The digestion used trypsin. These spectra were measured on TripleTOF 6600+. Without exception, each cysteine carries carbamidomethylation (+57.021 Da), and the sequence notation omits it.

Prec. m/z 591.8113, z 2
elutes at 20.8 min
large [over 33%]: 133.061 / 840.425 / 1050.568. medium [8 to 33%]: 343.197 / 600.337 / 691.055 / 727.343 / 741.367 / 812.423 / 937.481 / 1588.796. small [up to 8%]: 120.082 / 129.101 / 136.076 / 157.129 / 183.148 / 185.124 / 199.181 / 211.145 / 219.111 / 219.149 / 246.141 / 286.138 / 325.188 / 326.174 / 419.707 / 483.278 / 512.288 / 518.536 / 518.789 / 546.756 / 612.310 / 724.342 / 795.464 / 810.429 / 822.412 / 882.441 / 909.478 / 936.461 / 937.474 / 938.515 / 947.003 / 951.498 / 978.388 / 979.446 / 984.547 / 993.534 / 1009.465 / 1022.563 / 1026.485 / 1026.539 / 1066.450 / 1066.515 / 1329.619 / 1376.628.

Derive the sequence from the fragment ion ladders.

Taking the precursor at m/z 591.8113 with its charge of 2+, we get a neutral mass of 1181.608 Da.

The y ladder begins at 19.018 (water plus a proton) and is read from the C-terminus:
y1 133.061: +114.043 = N
y2 246.141: +113.080 = L/I
y3 343.197: +97.056 = P
y? 936.461: +593.264 = a stretch of undetermined residues
What is left from the last y ion to MH+: 246.15 = a gap that may be F + V (this step gives no order)

From a start of one proton (1.007), the b ions read from the N-terminal end:
b? 483.278: +482.271 = a stretch of undetermined residues
b? 612.310: +129.032 = E
b? 727.343: +115.033 = D
b? 840.425: +113.082 = L/I
b? 937.481: +97.056 = P
b? 1050.568: +113.087 = L/I
MH+ - H2O - last b ion: 114.04 = N

From b 483.278, y 936.461 and the neutral mass: 236.12 = a gap that may be H + V (this step gives no order)

These singly charged ions give only part of the sequence: [246.15 Da][236.12 Da]EDLPLN. L = Leu or Ile.

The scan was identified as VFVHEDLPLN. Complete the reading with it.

246.15: VF, 246.137 by calculation
236.12: VH, 236.127 by calculation
The peptide's calculated mass is 1181.608 Da.

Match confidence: 0.99
Fragment ions: 133.061 (y1), 246.141 (y2), 343.197 (y3), 936.461 (y8), 483.278 (b4), 612.310 (b5), 727.343 (b6), 840.425 (b7), 937.481 (b8), 1050.568 (b9), 325.188 (y3-18), 326.174 (y3-17), 1066.515 (y9-17), 822.412 (b7-18), 219.149 (a2), 909.478 (a8), 1022.563 (a9), 183.148 (int(LP-28)), 211.145 (int(LP)), 120.082 (imm(F))